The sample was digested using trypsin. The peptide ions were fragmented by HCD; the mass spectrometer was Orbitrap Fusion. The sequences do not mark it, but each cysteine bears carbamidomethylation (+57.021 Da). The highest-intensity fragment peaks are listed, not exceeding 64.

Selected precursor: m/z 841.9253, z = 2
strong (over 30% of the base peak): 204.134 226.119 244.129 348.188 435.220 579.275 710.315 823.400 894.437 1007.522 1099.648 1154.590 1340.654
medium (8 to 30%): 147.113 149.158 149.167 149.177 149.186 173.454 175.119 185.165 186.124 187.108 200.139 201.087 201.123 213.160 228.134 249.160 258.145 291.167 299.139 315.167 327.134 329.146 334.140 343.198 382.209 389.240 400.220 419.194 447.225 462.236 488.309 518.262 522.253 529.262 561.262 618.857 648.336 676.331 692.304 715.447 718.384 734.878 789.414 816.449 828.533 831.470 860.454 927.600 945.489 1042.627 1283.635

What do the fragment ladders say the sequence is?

Precursor at m/z 841.9253 and 2+, hence neutral mass 1681.836 Da.

The y ladder begins at 19.018 (water plus a proton) and is read from the C-terminus:
y1 147.113: +128.095 = K
y2 204.134: +57.021 = G
y3 291.167: +87.033 = S
y4 348.188: +57.021 = G
y5 435.220: +87.032 = S
y6 522.253: +87.033 = S
y7 579.275: +57.022 = G
y8 710.315: +131.040 = M
y9 823.400: +113.085 = L/I
y10 894.437: +71.037 = A
y11 1007.522: +113.085 = L/I
y12 1154.590: +147.068 = F
y13 1283.635: +129.045 = E
y14 1340.654: +57.019 = G
Remainder from the last y ion to MH+: 342.19 = tentatively R + W, order unknown

b ladder, starting at 1.007 for a proton, read from the N-terminus:
b? 343.198: +342.191 = tentatively R + W, order unknown
b? 400.220: +57.022 = G
b? 529.262: +129.042 = E
b? 676.331: +147.069 = F
b? 789.414: +113.083 = L/I
b? 860.454: +71.040 = A

The steps fix <gap 342.191>GEFLALMGSSGSGK, where a mass stands for residues that they leave open. L stands for leucine or isoleucine, which have the same mass.

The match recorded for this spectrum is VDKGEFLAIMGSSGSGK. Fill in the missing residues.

VDK weighs 342.190, for the gap of 342.191.
Peptide mass: 1681.835 Da (calculated).

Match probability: 99%
Annotation:
147.113  y1
186.124  y2-H2O
187.108  a2
204.134  y2
244.129  internal DK
291.167  y3
315.167  internal KGE
334.140  internal GEF
343.198  b3
348.188  y4
382.209  b4-H2O
400.220  b4
435.220  y5
447.225  internal GEFL
462.236  internal KGEF
522.253  y6
529.262  b5
561.262  y7-H2O
579.275  y7
648.336  a6
676.331  b6
692.304  y8-H2O
710.315  y8
734.878  y15++
789.414  b7
823.400  y9
860.454  b8
894.437  y10
1007.522  y11
1154.590  y12
1283.635  y13
1340.654  y14